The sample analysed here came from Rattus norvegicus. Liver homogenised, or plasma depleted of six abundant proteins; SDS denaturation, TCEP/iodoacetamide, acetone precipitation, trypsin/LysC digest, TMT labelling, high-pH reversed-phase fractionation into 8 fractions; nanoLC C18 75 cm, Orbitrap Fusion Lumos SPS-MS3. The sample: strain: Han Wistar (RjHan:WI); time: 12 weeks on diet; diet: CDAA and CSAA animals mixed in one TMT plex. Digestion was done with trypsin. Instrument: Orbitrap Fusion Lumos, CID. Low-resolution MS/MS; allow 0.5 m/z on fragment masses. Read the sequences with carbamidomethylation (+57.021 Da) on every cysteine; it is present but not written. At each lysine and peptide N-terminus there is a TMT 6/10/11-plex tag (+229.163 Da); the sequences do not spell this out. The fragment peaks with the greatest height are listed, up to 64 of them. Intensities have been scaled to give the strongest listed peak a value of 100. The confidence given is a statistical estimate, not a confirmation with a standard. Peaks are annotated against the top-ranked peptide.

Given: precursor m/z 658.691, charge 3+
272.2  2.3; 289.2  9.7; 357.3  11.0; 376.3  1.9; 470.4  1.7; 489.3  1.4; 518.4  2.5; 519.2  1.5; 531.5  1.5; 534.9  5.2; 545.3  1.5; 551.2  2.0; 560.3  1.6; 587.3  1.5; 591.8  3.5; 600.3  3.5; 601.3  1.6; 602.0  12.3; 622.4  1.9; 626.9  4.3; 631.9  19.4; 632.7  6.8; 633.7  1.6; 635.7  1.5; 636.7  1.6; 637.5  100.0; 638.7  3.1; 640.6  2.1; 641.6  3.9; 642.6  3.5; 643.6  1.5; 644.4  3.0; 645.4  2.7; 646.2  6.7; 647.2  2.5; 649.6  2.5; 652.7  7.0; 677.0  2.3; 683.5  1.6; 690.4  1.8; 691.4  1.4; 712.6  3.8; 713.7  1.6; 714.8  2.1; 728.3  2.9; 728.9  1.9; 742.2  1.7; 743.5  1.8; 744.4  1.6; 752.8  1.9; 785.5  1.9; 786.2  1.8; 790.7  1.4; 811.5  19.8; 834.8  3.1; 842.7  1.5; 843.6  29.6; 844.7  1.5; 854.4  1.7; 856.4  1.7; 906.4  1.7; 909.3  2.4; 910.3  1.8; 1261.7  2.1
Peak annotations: y2-NH3 at 272.2 | y2 at 289.2 | b4^2 at 357.3 | y8^2 at 518.4 | b7^2 at 534.9 | y4 at 551.2 | b8^2 at 591.8 | y5-H2O at 646.2 | y5-H2O iso1 at 647.2 | prec-H2O^3 at 652.7 | b10^2 at 712.6 | b12^2 at 843.6 | y10 at 1261.7
Best candidate: IRVDILENQLM(ox)DNR
Chance of being right: 0.99
Mods: oxidation on M11; Elemental formula: C80[13C]4H145N24[15N]O27S; Share of listed intensity explained: 26%; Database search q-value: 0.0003; Observed mass: 1973.051 Da; Stretches of unproven order: I1-D4, Q9-L10, M11-D12, N13-R14